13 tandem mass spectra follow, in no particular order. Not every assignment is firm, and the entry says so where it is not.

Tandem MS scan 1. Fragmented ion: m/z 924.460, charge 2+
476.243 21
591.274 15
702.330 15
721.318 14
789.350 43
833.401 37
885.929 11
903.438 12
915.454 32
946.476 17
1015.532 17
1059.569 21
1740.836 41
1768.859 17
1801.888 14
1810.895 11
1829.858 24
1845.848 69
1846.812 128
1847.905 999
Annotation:
y4	476.243
y5	591.274
b6	789.350
y7	833.401
parent-H2O++	915.454
y8	946.476
b8	1015.532
y9	1059.569
parent	1847.905
Suggested sequence: [Carbamyl]-KMEEEVLLLEDQNSK (35%)

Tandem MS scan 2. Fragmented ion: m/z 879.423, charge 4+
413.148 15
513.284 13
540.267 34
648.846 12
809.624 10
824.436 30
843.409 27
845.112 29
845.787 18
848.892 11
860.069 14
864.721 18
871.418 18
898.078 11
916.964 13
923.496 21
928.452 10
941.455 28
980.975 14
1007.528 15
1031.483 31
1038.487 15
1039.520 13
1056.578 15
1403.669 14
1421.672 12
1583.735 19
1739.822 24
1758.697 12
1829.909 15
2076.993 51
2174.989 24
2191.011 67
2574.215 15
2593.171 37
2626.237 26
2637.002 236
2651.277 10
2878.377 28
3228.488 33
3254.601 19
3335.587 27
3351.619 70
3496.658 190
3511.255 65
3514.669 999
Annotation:
y4-H2O	513.284
y8++	540.267
y19+++	864.721
b8	923.496
y14++	980.975
y15++	1038.487
b12-H2O	1421.672
y13	1829.909
y16	2191.011
y25	3254.601
y26	3351.619
parent	3514.669
Suggested sequence: YPIEHGIITNWDDMEKIWH[Carbamidomethyl]HTFYNELR (20%) or YPIEHGIITNWDDMEK[Carbamidomethyl]IWHHTFYNELR (10%) or YPIEHGIITNWDDME[Carbamidomethyl]KIWHHTFYNELR (5%)

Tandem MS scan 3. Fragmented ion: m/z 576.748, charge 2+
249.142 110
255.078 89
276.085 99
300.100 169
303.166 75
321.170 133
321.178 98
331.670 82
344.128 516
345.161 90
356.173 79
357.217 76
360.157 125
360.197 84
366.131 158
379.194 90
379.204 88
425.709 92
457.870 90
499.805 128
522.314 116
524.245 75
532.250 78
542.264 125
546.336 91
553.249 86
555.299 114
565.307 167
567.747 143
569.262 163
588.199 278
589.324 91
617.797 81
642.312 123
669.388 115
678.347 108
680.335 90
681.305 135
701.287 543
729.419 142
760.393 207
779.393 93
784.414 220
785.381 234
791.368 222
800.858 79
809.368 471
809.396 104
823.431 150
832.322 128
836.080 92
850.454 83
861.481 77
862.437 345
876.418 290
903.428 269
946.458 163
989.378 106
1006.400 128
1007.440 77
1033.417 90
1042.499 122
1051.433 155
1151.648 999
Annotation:
y3-H2O	303.166
y3	321.178
b3	344.128
int DLM	360.157
y5	565.307
parent-H2O++	567.747
b5	588.199
y6	680.335
b6	701.287
y7-H2O	791.368
y7	809.368
b7	832.322
b9	1006.400
y9-H2O	1051.433
Suggested sequence: T[Dehydrated]EMEDLMSSK (45%) or TE[Dehydrated]MEDLMSSK (35%)

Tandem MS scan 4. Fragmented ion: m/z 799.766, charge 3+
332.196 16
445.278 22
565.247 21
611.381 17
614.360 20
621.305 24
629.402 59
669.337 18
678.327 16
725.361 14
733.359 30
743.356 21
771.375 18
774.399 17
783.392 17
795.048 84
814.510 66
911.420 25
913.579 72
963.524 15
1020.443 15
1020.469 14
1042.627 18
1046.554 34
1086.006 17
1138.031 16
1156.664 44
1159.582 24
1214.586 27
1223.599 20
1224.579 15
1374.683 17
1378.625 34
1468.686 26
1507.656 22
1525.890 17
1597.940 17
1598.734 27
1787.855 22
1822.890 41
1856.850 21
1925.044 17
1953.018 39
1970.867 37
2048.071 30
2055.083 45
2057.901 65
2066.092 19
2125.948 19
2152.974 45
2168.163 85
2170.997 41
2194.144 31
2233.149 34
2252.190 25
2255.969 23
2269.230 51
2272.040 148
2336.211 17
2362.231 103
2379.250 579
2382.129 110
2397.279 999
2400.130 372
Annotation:
y3	332.196
y4	445.278
y11++	614.360
b11++	621.305
y6	629.402
b12-H2O++	669.337
b12++	678.327
b14-H2O++	783.392
y7	814.510
b8-NH3	911.420
y8	913.579
y17++	963.524
y9	1042.627
y10	1156.664
b11-H2O	1223.599
b11-NH3	1224.579
b16-NH3	1822.890
b17	1953.018
b18-H2O	2048.071
y18	2055.083
b18	2066.092
y19	2168.163
b19	2194.144
b20-H2O	2233.149
y20-NH3	2252.190
y20	2269.230
parent	2397.279
Suggested sequence: QTLENERGELANEVK[Carbamidomethyl]ALLQGK (90%)
Theoretical neutral mass: 2396.2660 Da
Matched intensity: 46%
Bond coverage: 13 of 20
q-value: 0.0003

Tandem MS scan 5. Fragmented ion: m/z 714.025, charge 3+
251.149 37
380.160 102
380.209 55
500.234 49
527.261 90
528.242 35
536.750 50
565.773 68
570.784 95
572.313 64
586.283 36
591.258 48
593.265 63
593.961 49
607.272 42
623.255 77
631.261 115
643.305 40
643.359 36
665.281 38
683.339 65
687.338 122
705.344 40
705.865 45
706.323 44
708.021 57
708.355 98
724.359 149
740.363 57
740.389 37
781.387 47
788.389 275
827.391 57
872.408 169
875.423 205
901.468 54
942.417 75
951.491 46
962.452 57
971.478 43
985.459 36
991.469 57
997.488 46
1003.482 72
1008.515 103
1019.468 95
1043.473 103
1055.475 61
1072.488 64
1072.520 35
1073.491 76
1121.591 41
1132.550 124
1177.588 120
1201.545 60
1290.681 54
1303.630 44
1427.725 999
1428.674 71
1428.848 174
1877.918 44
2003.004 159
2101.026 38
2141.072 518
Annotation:
b6++	380.160
b10-H2O++	586.283
b5	631.261
b11-H2O++	643.305
parent-H2O+++	708.021
parent-NH3+++	708.355
y6	724.359
b7	872.408
y8	951.491
y9-NH3	991.469
b17++	997.488
y9	1008.515
b8	1019.468
y10	1121.591
b9	1132.550
b11	1303.630
y17	2003.004
Suggested sequence: HPDSH[Carbamidomethyl]QLFIGNLPHEVDK (35%) or [Carbamidomethyl]-HPDSHQLFIGNLPHEVDK (20%) or H[Carbamidomethyl]PDSHQLFIGNLPHEVDK (10%) or HPD[Carbamidomethyl]SHQLFIGNLPHEVDK (5%)

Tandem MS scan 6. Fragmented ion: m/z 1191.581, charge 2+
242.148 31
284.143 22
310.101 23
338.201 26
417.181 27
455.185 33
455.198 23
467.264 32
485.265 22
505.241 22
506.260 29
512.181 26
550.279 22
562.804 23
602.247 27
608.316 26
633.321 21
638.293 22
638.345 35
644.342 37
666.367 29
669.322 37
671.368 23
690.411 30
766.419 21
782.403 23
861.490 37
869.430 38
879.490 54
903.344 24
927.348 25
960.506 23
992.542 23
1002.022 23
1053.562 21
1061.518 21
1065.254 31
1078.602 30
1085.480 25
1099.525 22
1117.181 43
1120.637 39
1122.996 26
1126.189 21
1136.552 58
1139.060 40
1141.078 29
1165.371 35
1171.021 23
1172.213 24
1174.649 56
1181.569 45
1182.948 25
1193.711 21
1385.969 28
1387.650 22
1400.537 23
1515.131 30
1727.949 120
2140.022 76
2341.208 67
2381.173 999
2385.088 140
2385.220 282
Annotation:
b4	455.185
y4	506.260
y5	669.322
y6	782.403
y7	869.430
b8	927.348
y19-H2O++	1061.518
y19	2140.022
Suggested sequence: [Carbamidomethyl]-ANPDPNTC[Carbamidomethyl]LGVFGLSLYTTER (40%)

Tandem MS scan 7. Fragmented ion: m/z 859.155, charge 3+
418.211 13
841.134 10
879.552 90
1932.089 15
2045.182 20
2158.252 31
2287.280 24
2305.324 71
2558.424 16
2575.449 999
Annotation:
b3	418.211
y8	879.552
y18	1932.089
y19	2045.182
y20	2158.252
y21	2305.324
parent	2575.449
Suggested sequence: [Carbamidomethyl]-NVFIIGATNRPDIIDPAILRPGR (35%)

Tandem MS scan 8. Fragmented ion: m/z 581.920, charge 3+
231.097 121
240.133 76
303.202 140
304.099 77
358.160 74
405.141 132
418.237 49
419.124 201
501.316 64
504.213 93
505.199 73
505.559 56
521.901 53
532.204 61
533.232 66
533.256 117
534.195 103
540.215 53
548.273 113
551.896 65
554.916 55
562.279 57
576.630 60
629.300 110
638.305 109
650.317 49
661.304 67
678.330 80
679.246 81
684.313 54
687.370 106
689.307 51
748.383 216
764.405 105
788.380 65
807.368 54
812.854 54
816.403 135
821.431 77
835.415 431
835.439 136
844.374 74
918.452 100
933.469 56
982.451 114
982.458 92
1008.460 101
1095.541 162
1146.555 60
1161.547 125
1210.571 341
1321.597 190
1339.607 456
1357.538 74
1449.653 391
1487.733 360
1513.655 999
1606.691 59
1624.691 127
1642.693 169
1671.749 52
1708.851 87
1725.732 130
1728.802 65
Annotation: none
Suggested sequence: not identified

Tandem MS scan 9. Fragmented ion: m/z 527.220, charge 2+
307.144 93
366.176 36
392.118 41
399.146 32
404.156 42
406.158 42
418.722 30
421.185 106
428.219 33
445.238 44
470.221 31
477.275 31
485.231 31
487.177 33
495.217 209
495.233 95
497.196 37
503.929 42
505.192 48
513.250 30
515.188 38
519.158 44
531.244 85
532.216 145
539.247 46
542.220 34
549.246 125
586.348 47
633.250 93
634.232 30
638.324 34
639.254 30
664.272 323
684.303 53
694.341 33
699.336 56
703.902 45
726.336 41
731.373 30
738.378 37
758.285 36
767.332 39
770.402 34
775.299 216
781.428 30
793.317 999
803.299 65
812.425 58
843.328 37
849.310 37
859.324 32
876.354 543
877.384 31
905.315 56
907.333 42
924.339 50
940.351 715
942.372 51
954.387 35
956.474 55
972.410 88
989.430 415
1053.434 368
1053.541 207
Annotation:
y2	307.144
y3-NH3	404.156
y3	421.185
int EDQN	487.177
b4	505.192
y4-NH3	532.216
y4	549.246
b5	633.250
y5	664.272
y6-H2O	775.299
y6	793.317
b7-CH4SO	843.328
y7-CH4SO	876.354
b7	907.333
y7	940.351
parent	1053.434
Suggested sequence: IM[Oxidation]EDQNC[Carbamidomethyl]K (99%)
Theoretical neutral mass: 1052.4267 Da
Matched intensity: 59%
Bond coverage: 7 of 7
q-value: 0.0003

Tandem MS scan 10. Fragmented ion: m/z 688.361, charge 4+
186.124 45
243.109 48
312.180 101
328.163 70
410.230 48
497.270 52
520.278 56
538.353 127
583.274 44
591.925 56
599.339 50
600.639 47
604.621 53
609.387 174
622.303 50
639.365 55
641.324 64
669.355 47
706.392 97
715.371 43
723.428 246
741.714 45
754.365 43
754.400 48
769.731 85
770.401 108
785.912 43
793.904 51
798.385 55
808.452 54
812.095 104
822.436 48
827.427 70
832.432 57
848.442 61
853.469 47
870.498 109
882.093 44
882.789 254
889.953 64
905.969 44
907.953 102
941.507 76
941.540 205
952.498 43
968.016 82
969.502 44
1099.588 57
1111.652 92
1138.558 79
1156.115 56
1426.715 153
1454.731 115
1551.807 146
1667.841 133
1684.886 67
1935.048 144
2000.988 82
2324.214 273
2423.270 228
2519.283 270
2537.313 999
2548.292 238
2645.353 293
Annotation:
a2	186.124
int QN	243.109
y2	312.180
b3	328.163
y4	538.353
y5	609.387
y12++	706.392
y6	723.428
b12-NH3++	754.365
b7-H2O	798.385
y7-NH3	853.469
y7	870.498
y8	941.540
y16++	968.016
y10	1111.652
y14-NH3	1667.841
y14	1684.886
y16	1935.048
y19	2324.214
y20	2423.270
y21-H2O	2519.283
y21	2537.313
Suggested sequence: NVNVQNFHISWK[Carbamidomethyl]DGLAFNALIHR (45%) or NVNVQNFHISWKD[Carbamidomethyl]GLAFNALIHR (20%) or NVNVQNFH[Carbamidomethyl]ISWKDGLAFNALIHR (10%)

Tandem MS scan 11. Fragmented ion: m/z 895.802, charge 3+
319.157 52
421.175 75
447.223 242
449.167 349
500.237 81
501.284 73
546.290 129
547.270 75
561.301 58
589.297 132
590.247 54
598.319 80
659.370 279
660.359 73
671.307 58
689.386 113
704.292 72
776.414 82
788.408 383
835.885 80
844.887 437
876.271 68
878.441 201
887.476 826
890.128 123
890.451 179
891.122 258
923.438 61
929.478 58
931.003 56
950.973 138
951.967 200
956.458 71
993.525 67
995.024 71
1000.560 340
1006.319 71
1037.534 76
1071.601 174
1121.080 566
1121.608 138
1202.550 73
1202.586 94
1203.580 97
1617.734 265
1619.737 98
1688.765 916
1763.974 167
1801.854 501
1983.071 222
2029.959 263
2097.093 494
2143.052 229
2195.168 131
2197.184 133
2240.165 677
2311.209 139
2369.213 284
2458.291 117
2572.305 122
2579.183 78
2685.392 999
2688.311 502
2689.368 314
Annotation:
a5	561.301
b5	589.297
y9++	598.319
y5	689.386
parent-NH3+++	890.128
b8	923.438
y17	1983.071
y18	2097.093
y20	2311.209
y21	2458.291
y22	2572.305
parent	2685.392
Suggested sequence: INFDVNGYIVGANIETYLLEK[Carbamidomethyl]SR (20%) or INFDVNGYIVGANIETYLLE[Carbamidomethyl]KSR (10%)

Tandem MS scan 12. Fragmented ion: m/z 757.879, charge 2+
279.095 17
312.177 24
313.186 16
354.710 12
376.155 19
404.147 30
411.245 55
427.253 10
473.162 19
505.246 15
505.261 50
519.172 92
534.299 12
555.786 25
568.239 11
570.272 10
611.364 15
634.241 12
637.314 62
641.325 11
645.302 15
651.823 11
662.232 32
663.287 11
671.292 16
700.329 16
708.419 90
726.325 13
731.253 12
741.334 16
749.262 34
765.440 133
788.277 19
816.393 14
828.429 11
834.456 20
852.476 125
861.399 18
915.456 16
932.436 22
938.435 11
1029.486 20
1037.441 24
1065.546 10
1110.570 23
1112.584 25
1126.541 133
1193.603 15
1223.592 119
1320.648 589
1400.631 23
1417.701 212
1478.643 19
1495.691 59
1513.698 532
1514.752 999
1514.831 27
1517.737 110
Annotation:
y5	505.261
y14-H2O++	651.823
y9	861.399
y10	932.436
y11	1029.486
y12	1126.541
y13	1223.592
y14	1320.648
y15	1417.701
parent	1514.752
Suggested sequence: PPPPPPAPSGDGATEK (99%)
Theoretical neutral mass: 1513.7413 Da
Matched intensity: 53%
Bond coverage: 8 of 15
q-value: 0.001

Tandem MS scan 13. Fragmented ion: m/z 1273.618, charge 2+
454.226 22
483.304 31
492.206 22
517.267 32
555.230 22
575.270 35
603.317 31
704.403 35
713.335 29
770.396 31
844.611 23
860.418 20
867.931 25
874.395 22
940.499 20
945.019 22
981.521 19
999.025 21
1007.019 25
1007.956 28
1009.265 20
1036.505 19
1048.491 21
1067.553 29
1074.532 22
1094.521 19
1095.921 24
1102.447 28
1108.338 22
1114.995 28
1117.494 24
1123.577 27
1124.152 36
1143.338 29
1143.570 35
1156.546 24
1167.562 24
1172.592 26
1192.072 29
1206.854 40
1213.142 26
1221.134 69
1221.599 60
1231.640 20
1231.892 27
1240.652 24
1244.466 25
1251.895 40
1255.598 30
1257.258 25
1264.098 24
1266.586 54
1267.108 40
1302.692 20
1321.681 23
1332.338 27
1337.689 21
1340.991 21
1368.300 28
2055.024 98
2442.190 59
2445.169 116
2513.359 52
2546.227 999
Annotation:
b4	492.206
y5	575.270
b7	874.395
y18	2055.024
parent	2546.227
Suggested sequence: DNYVPE[Carbamidomethyl]VSALDQEIIEVDPDTK (35%)

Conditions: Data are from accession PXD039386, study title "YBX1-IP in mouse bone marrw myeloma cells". Organism of origin: Mus musculus. Proteins interacting with YBX1 were immunoprecipitated from total lysate of mouse bone marrow myeloma cells using a YBX1 antibody and identified by mass spectrometry. Sample details: material: bone marrow myeloma cells; treatment: immunoprecipitation with anti-YBX1 antibody; extract: YBX1 immunoprecipitate, in-gel trypsin digest. Protease for the digest: trypsin. The fragmentation method was CID, and the measurements were made on Q Exactive HF.